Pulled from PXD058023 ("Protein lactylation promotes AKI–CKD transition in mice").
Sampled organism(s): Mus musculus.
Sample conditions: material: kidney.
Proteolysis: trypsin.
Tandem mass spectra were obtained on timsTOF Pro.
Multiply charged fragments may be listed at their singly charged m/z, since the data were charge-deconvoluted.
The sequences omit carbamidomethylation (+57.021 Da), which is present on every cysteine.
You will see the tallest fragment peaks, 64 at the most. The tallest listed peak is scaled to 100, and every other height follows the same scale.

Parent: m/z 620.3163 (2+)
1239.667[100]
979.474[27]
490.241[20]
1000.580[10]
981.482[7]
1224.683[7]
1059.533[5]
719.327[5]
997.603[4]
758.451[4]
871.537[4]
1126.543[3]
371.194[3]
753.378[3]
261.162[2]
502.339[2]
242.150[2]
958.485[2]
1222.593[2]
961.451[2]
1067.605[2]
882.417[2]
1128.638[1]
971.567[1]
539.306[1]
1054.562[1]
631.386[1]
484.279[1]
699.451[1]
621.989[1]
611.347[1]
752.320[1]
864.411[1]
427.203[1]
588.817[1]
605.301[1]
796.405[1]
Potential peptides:
* LFPEYK[hydroxyisobutyryl]DNK (prob. 80%)
* LFPEYKDNK[hydroxyisobutyryl] (prob. 10%)
Protein: Lysosomal protective protein (Ctsa, P16675); Location: 158-166; Protein's organism: Mus musculus
Fragment annotation (top candidate): 753.378 y(5), 882.417 y(6), 1126.543 y(8), 261.162 b(2), 979.474 b(7), 490.241 b(7)²⁺, 864.411 y(6)-H2O, 719.327 int. PEYK[hydroxyisobutyryl]D